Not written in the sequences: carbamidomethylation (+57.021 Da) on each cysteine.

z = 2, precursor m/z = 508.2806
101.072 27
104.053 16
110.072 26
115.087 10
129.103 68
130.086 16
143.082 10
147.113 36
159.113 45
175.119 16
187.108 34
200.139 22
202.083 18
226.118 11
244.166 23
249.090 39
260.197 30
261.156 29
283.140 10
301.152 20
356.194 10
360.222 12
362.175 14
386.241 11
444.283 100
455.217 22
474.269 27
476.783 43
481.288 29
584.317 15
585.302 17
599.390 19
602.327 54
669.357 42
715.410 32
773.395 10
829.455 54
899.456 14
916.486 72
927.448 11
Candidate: VSNIQNVNK
Chance of being right: 0.99
Chemical formula: C42H74N14O15
Calculated mass: 1014.5458 Da
Precursor mass error: +0.8 ppm
Explained intensity: 54%
From protein: Abnormal spindle-like microcephaly-associated protein (ASPM, Q8IZT6)
Residues: 169-177
Organism: Homo sapiens
Order not shown by the fragments: none
Peak assignments: 101.07: Q immonium, 129.10: y1-H2O, 130.09: y1-NH3, 147.11: y1, 159.11: a2, 187.11: b2, 202.08: internal-SN, 261.16: y2, 283.14: b3-H2O, 301.15: b3, 356.19: internal-NIQ, 360.22: y3, 474.27: y4, 585.30: y5-NH3, 602.33: y5, 715.41: y6, 829.46: y7, 899.46: y8-NH3, 916.49: y8

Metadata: The analysed material came from Homo sapiens. Sample details: material: cell line. Cleavage enzyme: trypsin. Precursors were fragmented using HCD.